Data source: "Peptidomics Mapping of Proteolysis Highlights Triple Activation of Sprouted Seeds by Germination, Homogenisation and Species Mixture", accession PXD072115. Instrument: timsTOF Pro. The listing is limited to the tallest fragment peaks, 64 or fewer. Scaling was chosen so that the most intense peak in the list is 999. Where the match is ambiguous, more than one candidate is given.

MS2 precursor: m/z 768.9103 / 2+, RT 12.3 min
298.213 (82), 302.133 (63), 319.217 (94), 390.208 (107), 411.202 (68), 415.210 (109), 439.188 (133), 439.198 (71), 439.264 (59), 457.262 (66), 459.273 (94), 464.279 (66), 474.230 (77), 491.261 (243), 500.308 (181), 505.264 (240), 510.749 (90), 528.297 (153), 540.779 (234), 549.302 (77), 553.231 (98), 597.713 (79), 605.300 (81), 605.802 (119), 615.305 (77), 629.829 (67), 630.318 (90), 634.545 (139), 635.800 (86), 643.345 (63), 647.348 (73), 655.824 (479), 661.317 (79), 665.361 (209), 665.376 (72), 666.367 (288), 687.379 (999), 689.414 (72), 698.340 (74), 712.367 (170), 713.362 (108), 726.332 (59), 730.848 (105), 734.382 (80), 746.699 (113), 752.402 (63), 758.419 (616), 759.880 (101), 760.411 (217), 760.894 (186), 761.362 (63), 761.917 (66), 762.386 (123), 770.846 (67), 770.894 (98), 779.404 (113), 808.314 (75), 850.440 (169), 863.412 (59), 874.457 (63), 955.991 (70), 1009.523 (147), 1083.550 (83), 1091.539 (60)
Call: LITEAHNAPVTSQR [very high, 99%]
Molecular formula: C65H109N21O22
Calculated mass: 1535.8056 Da
Share of listed intensity explained: 54%
Bonds covered: 10 of 13
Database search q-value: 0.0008
Protein: Peroxygenase isoform X1 (LOC101510360, A0A1S2XXQ4)
Position in protein: 10-23
Protein's organism: Cicer arietinum
Precursor neutral mass: 1535.806 Da
Peaks accounted for: y3 = 390.21, y4 = 491.26, y6 = 687.38, y7 = 758.42, y9 = 1009.52, y9^2 = 505.26, y10^2 = 540.78, y11^2 = 605.30, y12^2 = 655.82, y13^2 = 712.37, b4 = 457.26, b5 = 528.30, b6 = 665.36, b7 = 779.40, b8 = 850.44, y4-NH3 = 474.23, b6-H2O = 647.35, b7-NH3 = 762.39, a5 = 500.31, int TEA = 302.13, y11^2 M+1 = 605.80